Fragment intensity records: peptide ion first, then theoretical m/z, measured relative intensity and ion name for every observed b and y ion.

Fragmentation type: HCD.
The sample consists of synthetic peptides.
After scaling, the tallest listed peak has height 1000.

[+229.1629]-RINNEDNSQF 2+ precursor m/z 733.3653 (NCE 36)
(486.259; 1000) = b6++
(971.511; 310) = b6+
(543.281; 280) = b7++
(586.797; 270) = b8++
(650.826; 200) = b9++
(1085.554; 160) = b7+
(428.746; 110) = b5++
(1172.586; 100) = b8+
(166.086; 80) = y1+
(386.271; 80) = b1+
(856.484; 80) = b5+
(613.398; 60) = b3+
(727.441; 40) = b4+
(294.145; 30) = y2+
(499.355; 30) = b2+
(1300.644; 30) = b9+

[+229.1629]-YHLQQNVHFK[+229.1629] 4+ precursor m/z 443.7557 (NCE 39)
(523.344; 1000) = y2+
(530.292; 770) = b2+
(376.276; 680) = y1+
(393.234; 640) = b1+
(330.705; 320) = y3++
(386.221; 320) = b4++
(450.250; 280) = b5++
(660.403; 280) = y3+
(507.272; 250) = b6++
(643.377; 230) = b3+
(265.650; 160) = b2++
(556.806; 140) = b7++
(771.435; 120) = b4+
(322.192; 60) = b3++
(380.239; 30) = y4++
(437.261; 30) = y5++
(759.471; 30) = y4+
(501.290; 20) = y6++
(873.514; 20) = y5+
(1013.537; 20) = b6+
(899.494; 10) = b5+

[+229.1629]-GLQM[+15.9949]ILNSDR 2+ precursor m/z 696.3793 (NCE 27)
(175.119; 1000) = y1+
(1217.640; 360) = b9+
(400.276; 200) = b2+
(528.334; 200) = b3+
(675.370; 200) = b4+
(788.454; 170) = b5+
(901.538; 160) = b6+
(287.192; 120) = b1+
(604.305; 100) = y5+
(717.389; 90) = y6+
(491.221; 80) = y4+
(1015.581; 80) = b7+
(290.146; 60) = y2+
(377.178; 50) = y3+
(864.424; 40) = y7+
(992.483; 40) = y8+
(1102.613; 30) = b8+
(1105.567; 30) = y9+

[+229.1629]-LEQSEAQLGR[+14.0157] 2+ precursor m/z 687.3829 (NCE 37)
(687.387; 1000) = b4+
(189.135; 60) = y1+
(472.297; 60) = b2+
(816.430; 60) = b5+
(1015.526; 60) = b7+
(343.254; 50) = b1+
(558.336; 50) = y5+
(887.467; 50) = b6+
(1031.512; 50) = y9+
(600.355; 40) = b3+
(902.469; 30) = y8+
(774.410; 20) = y7+
(1185.631; 20) = b9+
(246.156; 10) = y2+
(359.240; 10) = y3+
(1128.610; 10) = b8+

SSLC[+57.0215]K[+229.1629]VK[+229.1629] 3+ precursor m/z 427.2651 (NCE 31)
(496.820; 1000) = y4++
(416.805; 470) = y3++
(553.362; 400) = y5++
(376.276; 300) = y1+
(475.344; 250) = y2+
(175.071; 100) = b2+
(596.878; 30) = y6++
(288.155; 10) = b3+

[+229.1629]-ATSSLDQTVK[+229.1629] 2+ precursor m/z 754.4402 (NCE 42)
(376.276; 1000) = y1+
(804.430; 600) = b6+
(301.207; 370) = b1+
(576.319; 270) = b4+
(402.255; 240) = b2+
(475.344; 230) = y2+
(704.450; 220) = y4+
(489.287; 170) = b3+
(932.489; 150) = b7+
(1033.536; 150) = b8+
(576.392; 130) = y3+
(689.403; 130) = b5+
(819.477; 90) = y5+
(1132.605; 60) = b9+
(1019.593; 50) = y7+
(1207.673; 50) = y9+

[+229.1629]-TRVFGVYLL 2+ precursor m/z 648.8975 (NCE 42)
(445.276; 1000) = b6++
(395.742; 860) = b5++
(526.808; 740) = b7++
(889.546; 540) = b6+
(245.186; 420) = y2+
(790.477; 420) = b5+
(132.102; 240) = y1+
(1052.609; 220) = b7+
(487.319; 160) = b2+
(583.350; 90) = b8++
(331.218; 80) = b1+
(367.232; 80) = b4++
(733.456; 50) = b4+
(586.387; 40) = b3+
(966.577; 20) = y8+

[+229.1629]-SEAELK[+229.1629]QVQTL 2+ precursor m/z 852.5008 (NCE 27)
(736.430; 1000) = b9++
(786.953; 750) = b10++
(672.400; 640) = b8++
(622.866; 250) = b7++
(446.245; 140) = b2+
(646.325; 130) = b4+
(558.837; 120) = b6++
(759.409; 70) = b5+
(945.593; 70) = y6+
(1058.677; 70) = y7+
(317.202; 60) = b1+
(361.208; 60) = y3+
(1258.757; 60) = y9+
(517.282; 50) = b3+
(1116.667; 50) = b6+
(1343.793; 50) = b8+
(1387.799; 30) = y10+
(588.335; 20) = y5+
(1187.720; 20) = y8+
(1244.725; 20) = b7+
(132.102; 10) = y1+
(233.150; 10) = y2+
(460.277; 10) = y4+